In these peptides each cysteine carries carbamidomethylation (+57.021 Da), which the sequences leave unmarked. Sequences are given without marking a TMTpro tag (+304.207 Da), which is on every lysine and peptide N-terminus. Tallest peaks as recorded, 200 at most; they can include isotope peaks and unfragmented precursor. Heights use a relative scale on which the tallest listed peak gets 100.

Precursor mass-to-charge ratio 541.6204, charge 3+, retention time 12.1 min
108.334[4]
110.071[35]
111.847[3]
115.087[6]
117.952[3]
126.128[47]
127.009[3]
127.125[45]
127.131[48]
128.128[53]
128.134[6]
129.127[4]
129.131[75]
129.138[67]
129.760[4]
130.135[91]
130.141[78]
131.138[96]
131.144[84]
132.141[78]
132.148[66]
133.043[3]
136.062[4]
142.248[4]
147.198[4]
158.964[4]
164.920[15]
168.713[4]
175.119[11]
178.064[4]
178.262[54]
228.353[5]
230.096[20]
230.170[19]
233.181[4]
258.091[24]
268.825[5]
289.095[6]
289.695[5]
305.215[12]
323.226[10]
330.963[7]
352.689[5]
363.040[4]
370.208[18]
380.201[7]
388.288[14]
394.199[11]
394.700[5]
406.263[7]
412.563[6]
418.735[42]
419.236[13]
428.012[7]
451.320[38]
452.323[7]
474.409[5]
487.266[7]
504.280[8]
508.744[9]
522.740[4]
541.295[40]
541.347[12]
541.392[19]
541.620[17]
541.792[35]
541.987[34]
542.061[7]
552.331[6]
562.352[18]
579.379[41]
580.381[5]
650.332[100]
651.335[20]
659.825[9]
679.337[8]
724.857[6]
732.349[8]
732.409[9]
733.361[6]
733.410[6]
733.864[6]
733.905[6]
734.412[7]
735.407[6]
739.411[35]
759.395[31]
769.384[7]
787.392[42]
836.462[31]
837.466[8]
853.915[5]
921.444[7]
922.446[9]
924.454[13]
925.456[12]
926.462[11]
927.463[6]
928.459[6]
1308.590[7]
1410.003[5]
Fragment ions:
451.320	y1
579.379	y2
739.411	y3
370.208	y3++
836.462	y4
418.735	y4++
487.266	y5++
406.263	b1
650.332	b3
787.392	b4
394.199	b4++
522.740	b6++
562.352	y2-NH3
769.384	b4-H2O
759.395	a4
541.620	parent+++
230.096	int. PC-CO
258.091	int. PC
289.095	int. CQ
110.071	imm. H
133.043	imm. C(cam)
305.215	whole tag
126.128	reporter ion
127.125	reporter ion
127.131	reporter ion
128.128	reporter ion
128.134	reporter ion
129.127	reporter ion
129.131	reporter ion
129.138	reporter ion
130.135	reporter ion
130.141	reporter ion
131.138	reporter ion
131.144	reporter ion
132.141	reporter ion
132.148	reporter ion
394.700	b4++ iso1
419.236	y4++ iso1
452.323	y1 iso1
580.381	y2 iso1
651.335	b3 iso1
837.466	y4 iso1
Possible identities:
* TEDHPCQK (confidence 99%)
Elemental formula: C56[13C]14H113N15[15N]4O22S | Backbone bonds with an ion: 6 of 7 | From protein: DNA-directed RNA polymerase II subunit RPB9 (Polr2i, P60898) | Position in protein: 81-88 | Organism: Mus musculus | Precursor neutral mass: 1621.839 Da | Order not shown by the fragments: E2-D3

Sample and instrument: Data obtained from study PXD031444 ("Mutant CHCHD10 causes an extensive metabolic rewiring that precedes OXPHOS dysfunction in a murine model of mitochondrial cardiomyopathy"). Sample origin: Mus musculus. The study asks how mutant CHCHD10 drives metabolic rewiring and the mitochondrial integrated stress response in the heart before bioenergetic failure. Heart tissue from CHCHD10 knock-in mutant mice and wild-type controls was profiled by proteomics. Sample conditions: material: heart. The protein sample was treated with trypsin for digestion. Mass spectrometer Orbitrap Fusion Lumos, fragmentation HCD.